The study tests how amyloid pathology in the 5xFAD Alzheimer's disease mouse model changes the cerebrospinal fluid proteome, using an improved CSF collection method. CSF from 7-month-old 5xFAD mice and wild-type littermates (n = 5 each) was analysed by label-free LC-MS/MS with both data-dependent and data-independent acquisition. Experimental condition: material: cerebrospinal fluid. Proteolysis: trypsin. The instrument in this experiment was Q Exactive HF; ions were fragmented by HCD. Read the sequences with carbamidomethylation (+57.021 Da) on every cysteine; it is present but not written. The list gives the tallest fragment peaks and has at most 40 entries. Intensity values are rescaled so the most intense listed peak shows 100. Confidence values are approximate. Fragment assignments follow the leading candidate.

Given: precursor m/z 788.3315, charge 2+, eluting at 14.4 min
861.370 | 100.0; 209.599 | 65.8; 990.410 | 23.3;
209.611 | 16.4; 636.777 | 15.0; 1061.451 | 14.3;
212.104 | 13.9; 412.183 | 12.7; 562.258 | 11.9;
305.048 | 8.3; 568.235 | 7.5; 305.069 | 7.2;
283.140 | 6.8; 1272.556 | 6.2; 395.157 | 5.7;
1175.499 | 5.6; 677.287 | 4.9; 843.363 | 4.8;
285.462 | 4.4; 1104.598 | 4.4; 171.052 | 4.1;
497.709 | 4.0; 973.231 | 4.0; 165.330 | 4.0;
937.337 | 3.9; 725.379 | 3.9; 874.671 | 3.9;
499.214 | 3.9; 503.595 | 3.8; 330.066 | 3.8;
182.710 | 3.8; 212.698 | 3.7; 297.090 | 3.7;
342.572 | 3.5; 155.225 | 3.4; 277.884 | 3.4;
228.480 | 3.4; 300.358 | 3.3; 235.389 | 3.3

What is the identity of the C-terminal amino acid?
R = arginine.

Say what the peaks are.
562.26 y5
677.29 y6
861.37 y8
990.41 y9
1061.45 y10
1175.50 y11
1272.56 y12
636.78 y12++
843.36 y8-H2O
568.24 b6-H2O
212.10 internal PN
283.14 internal PNA
412.18 internal PNAE

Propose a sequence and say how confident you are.
1. ESSPNAEPSDEGNSR (0.99)

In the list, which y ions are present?
y5, y6, y8, y9, y10, y11 and y12.

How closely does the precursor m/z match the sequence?
The calculated value is m/z 788.3295, and the resulting error is +2.5 ppm.